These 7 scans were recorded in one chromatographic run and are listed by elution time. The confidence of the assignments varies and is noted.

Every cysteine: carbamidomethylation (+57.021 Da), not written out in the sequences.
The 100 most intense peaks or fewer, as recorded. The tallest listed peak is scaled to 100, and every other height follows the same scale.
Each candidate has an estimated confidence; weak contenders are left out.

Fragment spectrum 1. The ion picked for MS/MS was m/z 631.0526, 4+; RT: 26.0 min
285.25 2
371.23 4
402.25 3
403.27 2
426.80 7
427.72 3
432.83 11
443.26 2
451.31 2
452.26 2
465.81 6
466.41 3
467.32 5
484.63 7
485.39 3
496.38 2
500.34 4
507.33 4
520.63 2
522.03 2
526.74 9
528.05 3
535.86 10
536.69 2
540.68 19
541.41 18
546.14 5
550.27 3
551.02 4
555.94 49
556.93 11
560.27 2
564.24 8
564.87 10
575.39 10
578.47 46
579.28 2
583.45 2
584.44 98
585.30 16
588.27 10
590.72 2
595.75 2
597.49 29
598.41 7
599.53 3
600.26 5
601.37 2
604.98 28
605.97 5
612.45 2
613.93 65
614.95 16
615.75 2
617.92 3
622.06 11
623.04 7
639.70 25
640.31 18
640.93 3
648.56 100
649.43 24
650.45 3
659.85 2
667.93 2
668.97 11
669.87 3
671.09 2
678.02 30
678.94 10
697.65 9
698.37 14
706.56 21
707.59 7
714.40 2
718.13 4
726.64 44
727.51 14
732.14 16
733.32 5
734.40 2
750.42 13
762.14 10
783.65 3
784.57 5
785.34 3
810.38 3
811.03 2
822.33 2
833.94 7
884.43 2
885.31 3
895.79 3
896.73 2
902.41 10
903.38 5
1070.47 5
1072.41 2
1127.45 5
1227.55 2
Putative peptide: GDTGAKGEP[+15.9949]GP[+15.9949]AGVQGPP[+15.9949]GPAGEEGKR (prob. 70%)
Identified fragments: 648.56 y13++, 584.44 y12++, 613.93 b14++, 555.94 y11++ or b13-NH3++, 726.64 y15++, 678.02 b15++, 604.98 b14-H2O++, 706.56 b16++, 750.42 y24+++, 432.83 y13+++, 668.97 b15-H2O++, 535.86 b12++, 762.14 y16++, 564.24 b13++, 1127.45 b13, 1070.47 b12, 600.26 y5-H2O, 402.25 b5, 601.37 y5-H2O iso1

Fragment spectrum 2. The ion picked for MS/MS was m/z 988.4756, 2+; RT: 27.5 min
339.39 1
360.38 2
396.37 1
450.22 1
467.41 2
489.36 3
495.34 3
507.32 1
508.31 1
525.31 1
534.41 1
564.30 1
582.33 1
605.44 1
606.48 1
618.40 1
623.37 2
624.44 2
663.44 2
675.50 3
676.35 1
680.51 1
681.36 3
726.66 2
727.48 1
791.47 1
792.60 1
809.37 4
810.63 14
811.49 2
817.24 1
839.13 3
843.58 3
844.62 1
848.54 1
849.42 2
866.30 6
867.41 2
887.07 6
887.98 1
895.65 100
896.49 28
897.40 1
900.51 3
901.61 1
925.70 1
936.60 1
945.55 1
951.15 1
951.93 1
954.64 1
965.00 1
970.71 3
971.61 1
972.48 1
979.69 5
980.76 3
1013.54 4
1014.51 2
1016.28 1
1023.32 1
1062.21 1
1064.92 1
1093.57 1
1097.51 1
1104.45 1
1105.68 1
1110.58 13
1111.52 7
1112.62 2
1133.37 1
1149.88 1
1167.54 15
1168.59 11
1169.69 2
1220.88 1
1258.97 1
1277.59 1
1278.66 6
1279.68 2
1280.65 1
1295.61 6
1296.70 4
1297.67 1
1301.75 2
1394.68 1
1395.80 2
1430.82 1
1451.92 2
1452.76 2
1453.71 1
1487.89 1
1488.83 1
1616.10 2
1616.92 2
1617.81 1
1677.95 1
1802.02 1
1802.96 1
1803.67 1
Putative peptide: GEP[+15.9949]GPAGVQGPP[+15.9949]GPAGEEGKR (prob. 70%)
Identified fragments: 895.65 y19++, 1167.54 y12, 810.63 y17++, 1110.58 y11, 1168.59 y12 iso1, 1111.52 y11 iso1, 866.30 b10, 1278.66 y13-NH3, 1295.61 y13, 979.69 precursor-H2O++, 1296.70 y13 iso1, 809.37 b9, 1013.54 y10, 675.50 y6, 843.58 y8, 839.13 y18++, 489.36 y4, 681.36 b8, 900.51 y9, 663.44 b8-H2O, 1279.68 y13-NH3 iso1, 867.41 b10 iso1, 1014.51 y10 iso1, 676.35 y6 iso1, 844.62 y8 iso1, 901.61 y9 iso1

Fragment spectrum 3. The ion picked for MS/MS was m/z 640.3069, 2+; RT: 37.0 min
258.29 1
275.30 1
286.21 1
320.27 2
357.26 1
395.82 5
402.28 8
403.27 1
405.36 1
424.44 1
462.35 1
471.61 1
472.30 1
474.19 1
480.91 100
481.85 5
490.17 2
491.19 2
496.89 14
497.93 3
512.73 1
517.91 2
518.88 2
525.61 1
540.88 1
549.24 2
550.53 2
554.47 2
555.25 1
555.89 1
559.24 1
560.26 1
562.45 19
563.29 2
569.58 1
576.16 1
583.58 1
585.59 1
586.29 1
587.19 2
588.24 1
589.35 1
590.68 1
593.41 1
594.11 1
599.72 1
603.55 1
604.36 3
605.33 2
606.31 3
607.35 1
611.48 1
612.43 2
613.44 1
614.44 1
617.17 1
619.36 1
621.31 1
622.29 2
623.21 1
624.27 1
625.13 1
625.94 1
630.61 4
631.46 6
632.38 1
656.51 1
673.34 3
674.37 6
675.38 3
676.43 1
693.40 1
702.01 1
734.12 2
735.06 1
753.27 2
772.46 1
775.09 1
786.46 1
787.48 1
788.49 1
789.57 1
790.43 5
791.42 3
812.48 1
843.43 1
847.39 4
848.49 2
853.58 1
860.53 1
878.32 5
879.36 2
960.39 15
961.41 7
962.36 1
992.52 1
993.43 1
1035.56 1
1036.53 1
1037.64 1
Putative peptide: VGYP[+15.9949]GPSGFP[+15.9949]GGR (prob. 75%)
Identified fragments: 480.91 y10++, 562.45 y11++, 960.39 y10, 402.28 y4, 961.41 y10 iso1, 674.37 b7, 631.46 precursor-H2O++, 878.32 b9, 395.82 y8++, 790.43 y8, 847.39 y9, 606.31 y6, 320.27 b3, 879.36 b9 iso1, 490.17 b5, 848.49 y9 iso1, 607.35 y6 iso1, 403.27 y4 iso1

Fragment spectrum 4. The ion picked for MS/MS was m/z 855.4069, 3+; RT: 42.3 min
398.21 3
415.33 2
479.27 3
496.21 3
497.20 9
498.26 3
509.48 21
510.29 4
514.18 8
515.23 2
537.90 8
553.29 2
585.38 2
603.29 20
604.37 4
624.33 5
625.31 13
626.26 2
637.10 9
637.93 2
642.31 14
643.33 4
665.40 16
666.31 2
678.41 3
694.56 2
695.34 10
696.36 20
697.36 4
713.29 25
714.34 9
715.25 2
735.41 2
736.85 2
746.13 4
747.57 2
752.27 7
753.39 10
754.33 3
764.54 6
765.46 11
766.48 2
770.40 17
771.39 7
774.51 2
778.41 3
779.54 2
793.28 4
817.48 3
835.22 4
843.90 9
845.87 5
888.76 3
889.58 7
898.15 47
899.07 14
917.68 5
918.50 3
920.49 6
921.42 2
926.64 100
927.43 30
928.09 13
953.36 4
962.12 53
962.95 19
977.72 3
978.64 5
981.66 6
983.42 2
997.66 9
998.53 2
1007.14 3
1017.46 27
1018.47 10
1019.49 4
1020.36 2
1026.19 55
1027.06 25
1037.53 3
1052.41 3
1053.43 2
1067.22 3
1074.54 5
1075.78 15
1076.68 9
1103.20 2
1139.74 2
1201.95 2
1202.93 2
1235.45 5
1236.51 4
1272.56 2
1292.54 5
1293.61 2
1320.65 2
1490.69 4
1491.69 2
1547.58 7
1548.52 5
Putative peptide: GNDGAVGAAGPP[+15.9949]GPTGPTGP[+15.9949]P[+15.9949]GFP[+15.9949]GAAGAK (prob. 35%)
Identified fragments: 926.64 y21++, 1026.19 y24++, 962.12 y22++, 898.15 y20++, 1017.46 y11, 713.29 b9, 509.48 y11++, 696.36 b9-NH3, 770.40 b10, 665.40 y15++, 1075.78 y25++, 642.31 b8, 625.31 b8-NH3, 765.46 b19-H2O++, 1018.47 y11 iso1, 695.34 b17++ or b9-H2O, 753.39 b10-NH3, 497.20 b6-NH3, 997.66 y23++, 637.10 y14++, 714.34 b9 iso1, 514.18 b6, 1547.58 b19, 771.39 b10 iso1, 764.54 y17++, 1292.54 b16, 1548.52 b19 iso1, 624.33 b8-H2O, 1235.45 b15, 1490.69 b18, 1236.51 b15 iso1, 697.36 b9-NH3 iso1, 643.33 b8 iso1, 496.21 b6-H2O, 498.26 b6-NH3 iso1, 1037.53 b13, 754.33 b10-NH3 iso1, 515.23 b6 iso1, 626.26 b8-NH3 iso1, 1491.69 b18 iso1, 415.33 b5, 1293.61 b16 iso1, 553.29 b7-H2O, 1139.74 y27++, 1272.56 y14

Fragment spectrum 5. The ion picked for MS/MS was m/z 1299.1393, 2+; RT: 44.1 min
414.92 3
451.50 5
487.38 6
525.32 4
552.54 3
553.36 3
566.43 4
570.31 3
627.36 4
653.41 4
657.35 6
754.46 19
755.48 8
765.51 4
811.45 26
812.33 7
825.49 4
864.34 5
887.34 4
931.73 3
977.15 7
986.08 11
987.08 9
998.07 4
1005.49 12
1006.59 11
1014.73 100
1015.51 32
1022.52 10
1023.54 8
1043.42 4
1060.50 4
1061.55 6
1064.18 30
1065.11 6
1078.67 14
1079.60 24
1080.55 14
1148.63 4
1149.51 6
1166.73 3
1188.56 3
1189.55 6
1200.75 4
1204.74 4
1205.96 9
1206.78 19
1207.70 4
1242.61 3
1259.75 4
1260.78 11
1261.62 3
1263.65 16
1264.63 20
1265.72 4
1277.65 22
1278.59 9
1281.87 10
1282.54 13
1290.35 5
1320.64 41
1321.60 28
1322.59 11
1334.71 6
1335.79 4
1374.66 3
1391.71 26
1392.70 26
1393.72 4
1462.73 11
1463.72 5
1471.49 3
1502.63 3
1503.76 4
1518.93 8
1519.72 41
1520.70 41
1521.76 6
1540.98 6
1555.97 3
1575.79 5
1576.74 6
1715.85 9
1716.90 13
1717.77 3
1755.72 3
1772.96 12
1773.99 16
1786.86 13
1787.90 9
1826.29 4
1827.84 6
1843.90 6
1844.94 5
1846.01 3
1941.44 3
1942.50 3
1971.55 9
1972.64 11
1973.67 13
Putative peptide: GENGIVGPTGPVGAAGPSGPNGPP[+15.9949]GPAGSR (prob. 70%)
Identified fragments: 1014.73 y24++, 1520.70 y18 iso1, 1519.72 y18, 1320.64 y15, 1064.18 y25++, 1321.60 y15 iso1, 1391.71 y16, 811.45 y9, 1392.70 y16 iso1, 1079.60 y12, 1277.65 b15, 754.46 y8, 1206.78 b14, 1263.65 y14, 1773.99 y21 iso1, 1078.67 b12, 1080.55 y12 iso1, 1786.86 b21, 1772.96 y21, 1005.49 y11-NH3 or y24-H2O++, 986.08 y23++, 1462.73 y17, 1022.52 y11, 1715.85 y20, 1787.90 b21 iso1, 1278.59 b15 iso1, 1518.93 b18, 755.48 y8 iso1, 1023.54 y11 iso1, 812.33 y9 iso1, 657.35 y7, 1843.90 b22, 1189.55 b14-NH3, 487.38 y5, 1576.74 b19 iso1, 1334.71 b16, 1463.72 y17 iso1, 1844.94 b22 iso1, 1575.79 b19, 1290.35 precursor-H2O++, 1207.70 b14 iso1, 1060.50 b12-H2O, 627.36 b7, 1259.75 b15-H2O, 1148.63 y13-H2O, 1335.79 b16 iso1, 825.49 b9, 570.31 b6, 1166.73 y13, 553.36 b6-NH3, 1188.56 b14-H2O, 1374.66 y16-NH3

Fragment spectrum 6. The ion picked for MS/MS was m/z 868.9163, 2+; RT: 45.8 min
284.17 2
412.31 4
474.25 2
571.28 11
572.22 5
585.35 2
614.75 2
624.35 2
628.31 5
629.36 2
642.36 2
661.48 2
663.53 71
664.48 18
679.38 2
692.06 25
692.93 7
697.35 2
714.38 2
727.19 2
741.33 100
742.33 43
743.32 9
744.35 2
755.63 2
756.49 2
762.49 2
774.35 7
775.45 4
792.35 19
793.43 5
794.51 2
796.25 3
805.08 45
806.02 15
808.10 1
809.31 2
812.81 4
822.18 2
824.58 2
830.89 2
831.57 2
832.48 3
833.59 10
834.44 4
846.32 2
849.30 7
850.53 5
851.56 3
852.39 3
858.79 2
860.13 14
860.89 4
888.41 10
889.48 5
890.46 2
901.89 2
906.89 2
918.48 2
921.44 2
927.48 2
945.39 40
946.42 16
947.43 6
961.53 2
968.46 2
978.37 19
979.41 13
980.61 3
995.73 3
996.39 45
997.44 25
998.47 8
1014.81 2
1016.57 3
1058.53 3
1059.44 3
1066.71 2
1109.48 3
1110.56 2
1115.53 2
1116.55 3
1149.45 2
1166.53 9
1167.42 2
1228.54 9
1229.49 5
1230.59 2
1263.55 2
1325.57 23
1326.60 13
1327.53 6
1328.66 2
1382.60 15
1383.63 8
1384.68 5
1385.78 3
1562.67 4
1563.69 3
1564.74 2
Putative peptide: AGPEGPP[+15.9949]GLGFP[+15.9949]GPP[+15.9949]GER (prob. 75%)
Identified fragments: 741.33 y7, 663.53 y13++, 996.39 b11, 805.08 y16++, 742.33 y7 iso1, 945.39 y9, 692.06 y14++, 997.44 b11 iso1, 1325.57 y13, 978.37 b11-H2O, 792.35 b9, 946.42 y9 iso1, 1382.60 y14, 860.13 precursor-H2O++, 1326.60 y13 iso1, 979.41 b11-H2O iso1, 571.28 y5, 833.59 y17++, 888.41 y8, 1228.54 y12, 1166.53 b13, 1383.63 y14 iso1, 849.30 b10, 774.35 b9-H2O, 793.43 b9 iso1, 889.48 y8 iso1, 1229.49 y12 iso1, 572.22 y5 iso1, 628.31 y6, 775.45 b9-H2O iso1, 1562.67 b17, 1058.53 y10, 1109.48 b12, 1563.69 b17 iso1, 1167.42 b13 iso1, 756.49 y15++, 474.25 y4, 1110.56 b12 iso1, 1115.53 y11, 614.75 y12++, 1263.55 b14, 629.36 y6 iso1

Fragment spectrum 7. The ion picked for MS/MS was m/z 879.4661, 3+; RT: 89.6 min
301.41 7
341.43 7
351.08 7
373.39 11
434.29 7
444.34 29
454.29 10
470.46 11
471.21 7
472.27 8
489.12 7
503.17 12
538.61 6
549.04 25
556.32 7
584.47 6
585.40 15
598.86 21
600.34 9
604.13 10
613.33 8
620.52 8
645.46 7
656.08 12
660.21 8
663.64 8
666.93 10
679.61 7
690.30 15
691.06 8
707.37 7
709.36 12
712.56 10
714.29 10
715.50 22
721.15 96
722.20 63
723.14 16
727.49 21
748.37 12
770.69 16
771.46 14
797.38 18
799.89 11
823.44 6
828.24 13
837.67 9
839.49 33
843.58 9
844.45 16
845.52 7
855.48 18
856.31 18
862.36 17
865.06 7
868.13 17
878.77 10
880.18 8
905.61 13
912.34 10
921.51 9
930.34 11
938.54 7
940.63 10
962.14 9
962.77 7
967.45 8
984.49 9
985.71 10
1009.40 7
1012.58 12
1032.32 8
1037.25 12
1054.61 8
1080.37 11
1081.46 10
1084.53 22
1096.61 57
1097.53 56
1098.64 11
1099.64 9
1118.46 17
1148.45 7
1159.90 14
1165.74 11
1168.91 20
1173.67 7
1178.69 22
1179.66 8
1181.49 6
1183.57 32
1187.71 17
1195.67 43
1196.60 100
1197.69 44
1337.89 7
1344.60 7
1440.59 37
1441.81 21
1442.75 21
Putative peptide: NANPSELEQ[+0.9840]IVPSPAFILAAESLPK (prob. 30%); alternatively NAN[+0.9840]PSELEQIVPSPAFILAAESLPK (prob. 30%); alternatively N[+0.9840]ANPSELEQIVPSPAFILAAESLPK (prob. 20%)
Positional isomers that this scan does not fully resolve.
Identified fragments for the first candidate: 1196.60 b11, 721.15 y14++, 1197.69 b11 iso1, 839.49 b16-H2O++, 444.34 y4, 715.50 y7, 1178.69 b11-H2O, 855.48 b8, 770.69 y15++, 1012.58 y19++, 709.36 b7-NH3, 984.49 b9, 967.45 b9-NH3, 613.33 b6, 556.32 y5-NH3

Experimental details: Organism of origin: Rattus norvegicus. Decellularized ECM pellets solubilized in sodium deoxycholate, reduced, alkylated, trypsin digested, C18 desalted; EASY-nLC Reprosil C18-AQ 80 min gradient, LTQ-Orbitrap Velos positive DDA, CID top 21, label-free LFQ. The sample: strain: Sprague-Dawley; extract: decellularized extracellular matrix; sex: female. Protein digestion was performed with trypsin. The peptide ions were fragmented by CID; the mass spectrometer was LTQ Orbitrap Velos. Fragment masses are of low resolution, good to about 0.5 m/z.